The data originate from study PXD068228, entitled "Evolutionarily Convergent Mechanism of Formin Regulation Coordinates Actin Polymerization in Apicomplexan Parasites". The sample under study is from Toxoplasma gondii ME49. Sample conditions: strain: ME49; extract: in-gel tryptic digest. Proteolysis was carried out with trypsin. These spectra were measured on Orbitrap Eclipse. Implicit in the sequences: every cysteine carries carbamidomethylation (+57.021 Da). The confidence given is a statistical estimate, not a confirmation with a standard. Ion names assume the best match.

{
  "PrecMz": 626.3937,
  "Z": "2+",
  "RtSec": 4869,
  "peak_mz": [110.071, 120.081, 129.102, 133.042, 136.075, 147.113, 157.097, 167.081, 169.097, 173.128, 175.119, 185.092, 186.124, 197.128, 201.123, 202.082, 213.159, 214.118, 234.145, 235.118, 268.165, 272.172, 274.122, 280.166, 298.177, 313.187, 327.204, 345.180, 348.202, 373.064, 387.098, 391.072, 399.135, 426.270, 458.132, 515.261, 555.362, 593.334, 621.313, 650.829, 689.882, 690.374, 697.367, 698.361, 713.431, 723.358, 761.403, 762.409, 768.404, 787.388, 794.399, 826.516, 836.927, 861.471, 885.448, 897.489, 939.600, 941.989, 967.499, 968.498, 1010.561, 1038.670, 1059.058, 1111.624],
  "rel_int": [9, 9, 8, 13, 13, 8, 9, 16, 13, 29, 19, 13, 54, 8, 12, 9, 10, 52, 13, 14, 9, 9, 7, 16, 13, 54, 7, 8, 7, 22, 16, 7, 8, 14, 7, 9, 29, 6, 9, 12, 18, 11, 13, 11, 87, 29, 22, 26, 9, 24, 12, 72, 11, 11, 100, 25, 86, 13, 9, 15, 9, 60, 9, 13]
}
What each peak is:
y1	175.12
y5	555.36
y7	713.43
y8	826.52
y9	939.60
y10	1038.67
b2	214.12
b3	313.19
b4	426.27
a2	186.12
internal-AP	169.10
internal-VL	213.16
Match: NVVLLSAPALVR
Estimated confidence: 0.99
Cleavages seen: 6 of 11
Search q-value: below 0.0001
From protein: DNA topoisomerase (ATP-hydrolyzing) (TGME49_221330, S8GTS7)
Protein's organism: Toxoplasma gondii
Looks chimeric with: SLPSLPSLLAQAPHGTSAK/3 at m/z 625.68, with y1 147.11, b2 201.12, b3 298.18, y7 697.37, y8 768.40, y10 967.50